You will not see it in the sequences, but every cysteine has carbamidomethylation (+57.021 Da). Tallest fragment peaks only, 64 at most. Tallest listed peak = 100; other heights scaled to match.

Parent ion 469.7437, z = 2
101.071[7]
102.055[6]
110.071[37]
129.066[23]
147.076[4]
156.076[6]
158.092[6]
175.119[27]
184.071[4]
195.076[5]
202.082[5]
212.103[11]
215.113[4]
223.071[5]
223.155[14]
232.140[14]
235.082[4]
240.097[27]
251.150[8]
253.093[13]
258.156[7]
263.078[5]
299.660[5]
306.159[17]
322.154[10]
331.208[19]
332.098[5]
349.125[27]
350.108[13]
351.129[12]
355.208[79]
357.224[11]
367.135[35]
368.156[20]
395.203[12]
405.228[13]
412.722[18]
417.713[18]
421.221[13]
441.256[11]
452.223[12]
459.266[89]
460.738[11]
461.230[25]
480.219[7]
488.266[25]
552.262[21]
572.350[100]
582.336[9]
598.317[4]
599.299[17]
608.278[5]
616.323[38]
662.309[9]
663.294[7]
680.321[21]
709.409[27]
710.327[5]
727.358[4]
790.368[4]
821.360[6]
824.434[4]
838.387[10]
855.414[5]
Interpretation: NDHIQVGR
Probability correct: 99%
Mods: none | Molecular formula: C38H63N15O13 | Cleavages seen: 7 of 7 | Neutral mass: 937.473 Da | Residues whose order the peaks leave open: none
Marked peaks:
imm. Q: 101.071
imm. H: 110.071
y1-17: 158.092
y1: 175.119
a2: 202.082
y2-17: 215.113
internal HI-28: 223.155
y2: 232.140
internal HI: 251.150
internal DH: 253.093
y3: 331.208
b3-18: 349.125
b3-17: 350.108
y6(2+): 355.208
b3: 367.135
y7(2+): 412.722
y4-18: 441.256
a4: 452.223
y4: 459.266
p-18(2+): 460.738
p-17(2+): 461.230
b4: 480.219
y5: 572.350
b5: 608.278
y6: 709.409
y7: 824.434

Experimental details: Digestion: trypsin. Source instrument: Orbitrap Fusion Lumos.